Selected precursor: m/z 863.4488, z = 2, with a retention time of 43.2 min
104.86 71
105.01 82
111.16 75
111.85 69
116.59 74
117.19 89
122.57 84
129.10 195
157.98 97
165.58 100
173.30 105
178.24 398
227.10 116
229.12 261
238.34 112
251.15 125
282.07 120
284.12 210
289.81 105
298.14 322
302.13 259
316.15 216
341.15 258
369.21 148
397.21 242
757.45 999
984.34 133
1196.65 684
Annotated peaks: y7+ = 757.45; y11+ = 1196.65; b2+ +ID = 229.12; b3+ +S = 316.15; y1-H2O+ = 129.10; b3-H2O+ = 298.14; b4-H2O+ = 397.21; internal-PE = 227.10; internal-PGE = 284.12; internal-DSV = 302.13; internal-PEN = 341.15
Match: IDSVDPENVPGEILTK [90%]
PTMs: none | Calculated monoisotopic mass: 1724.8832 Da | Error: -0.1 ppm | Matched intensity: 65% | Bond coverage: 4 of 15 | Neutral mass: 1724.883 Da | Residues whose order the peaks leave open: I1-D2, V4-D5, P6-V9, P10-K16

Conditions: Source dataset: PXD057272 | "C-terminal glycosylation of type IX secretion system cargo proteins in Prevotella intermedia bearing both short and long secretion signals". The sample material stems from Prevotella intermedia ATCC 25611 = DSM 20706. Experimental condition: strain: ATCC 25611; medium: brain-heart infusion and tryptic soy broth with hemin, vitamin K and cysteine; time: 24 h growth. Protease: trypsin. The experiment used Orbitrap Fusion Lumos as its mass spectrometer.